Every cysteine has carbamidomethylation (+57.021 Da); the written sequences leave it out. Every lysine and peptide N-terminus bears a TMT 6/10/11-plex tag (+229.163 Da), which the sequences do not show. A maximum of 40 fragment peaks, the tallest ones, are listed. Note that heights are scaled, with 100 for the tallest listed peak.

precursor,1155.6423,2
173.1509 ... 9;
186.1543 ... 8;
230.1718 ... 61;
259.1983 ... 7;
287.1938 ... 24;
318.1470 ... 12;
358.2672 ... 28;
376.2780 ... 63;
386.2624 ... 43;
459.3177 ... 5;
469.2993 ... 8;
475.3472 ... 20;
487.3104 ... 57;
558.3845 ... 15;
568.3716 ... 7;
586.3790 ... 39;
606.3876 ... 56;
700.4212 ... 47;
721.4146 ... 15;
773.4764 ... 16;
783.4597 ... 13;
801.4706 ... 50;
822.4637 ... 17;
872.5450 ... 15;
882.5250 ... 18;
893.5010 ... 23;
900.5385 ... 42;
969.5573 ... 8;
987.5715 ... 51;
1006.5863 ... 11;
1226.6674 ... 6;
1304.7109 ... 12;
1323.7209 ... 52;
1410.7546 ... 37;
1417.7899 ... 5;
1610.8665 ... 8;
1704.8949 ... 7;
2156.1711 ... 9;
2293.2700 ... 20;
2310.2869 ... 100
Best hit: GVTVNTVSPGYIATDMVK [99%]
Monoisotopic mass: 2309.2707 Da | Error: -0.3 ppm | Intensity explained: 96% | Backbone bonds with an ion: 16 of 17 | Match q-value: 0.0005 | Source protein: Acetoacetyl-CoA reductase (phaB, P14697) | Location: 175-192 | Species: Cupriavidus necator | Residues the ladder does not order: G10-Y11
Peak assignments: 2310.2869 [precursor], 376.2780 [y1], 230.1718 [cleaved tag], 487.3104 [b3], 606.3876 [y3], 1323.7209 [y10], 987.5715 [b8], 801.4706 [b6], 700.4212 [b5], 386.2624 [b2], 900.5385 [b7], 586.3790 [b4], 1410.7546 [y11], 358.2672 [a2], 287.1938 [b1], 893.5010 [y6], 475.3472 [y2], 882.5250 [b7-H2O], 822.4637 [y5], 773.4764 [a6], 721.4146 [y4], 558.3845 [a4], 872.5450 [a7], 783.4597 [b6-H2O], 1304.7109 [b11], 318.1470 [int. PGY], 1006.5863 [y7], 969.5573 [b8-H2O], 469.2993 [b3-H2O], 1610.8665 [y13], 568.3716 [b4-H2O], 1704.8949 [b15], 259.1983 [a1], 1226.6674 [y9], 1417.7899 [b12], 459.3177 [a3]

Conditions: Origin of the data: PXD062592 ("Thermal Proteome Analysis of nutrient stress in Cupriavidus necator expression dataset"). Sample from Cupriavidus necator H16. Conditions of this sample: strain: H16; material: cells. The digestion used trypsin. MS used: Q Exactive. Where isotope peaks gave a fragment's charge, it was converted to its singly charged m/z.